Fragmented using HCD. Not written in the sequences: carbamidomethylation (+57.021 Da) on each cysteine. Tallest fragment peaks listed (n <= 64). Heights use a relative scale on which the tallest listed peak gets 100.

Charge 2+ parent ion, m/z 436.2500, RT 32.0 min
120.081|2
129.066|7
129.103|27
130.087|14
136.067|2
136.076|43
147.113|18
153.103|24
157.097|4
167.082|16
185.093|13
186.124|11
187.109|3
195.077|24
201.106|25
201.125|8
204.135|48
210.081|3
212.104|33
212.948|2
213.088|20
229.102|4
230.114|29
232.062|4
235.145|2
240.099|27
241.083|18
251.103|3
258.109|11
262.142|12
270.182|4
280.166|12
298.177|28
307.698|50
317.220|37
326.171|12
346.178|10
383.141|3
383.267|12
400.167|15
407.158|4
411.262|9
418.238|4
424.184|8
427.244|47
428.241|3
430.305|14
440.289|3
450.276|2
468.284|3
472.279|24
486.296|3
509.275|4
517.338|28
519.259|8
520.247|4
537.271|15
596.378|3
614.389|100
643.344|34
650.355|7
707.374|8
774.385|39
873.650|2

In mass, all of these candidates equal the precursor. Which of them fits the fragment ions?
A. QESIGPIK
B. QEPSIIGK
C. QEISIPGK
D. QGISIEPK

Option B.

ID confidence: very strong, 99%
Ions assigned:
- 129.103: y1-H2O
- 130.087: y1-NH3
- 147.113: y1
- 157.097: PS-CO internal
- 167.082: PS-H2O internal
- 185.093: PS internal
- 186.124: y2-H2O
- 187.109: y2-NH3
- 201.125: SI internal
- 204.135: y2
- 230.114: a2
- 240.099: b2-H2O
- 241.083: b2-NH3
- 258.109: b2
- 280.166: PSI-H2O internal
- 298.177: PSI internal
- 307.698: y6 2+
- 317.220: y3
- 411.262: PSII internal
- 424.184: b4-H2O
- 427.244: prec-H2O 2+
- 430.305: y4
- 468.284: PSIIG internal
- 517.338: y5
- 537.271: b5-H2O
- 596.378: y6-H2O
- 614.389: y6
- 650.355: b6-H2O
- 707.374: b7-H2O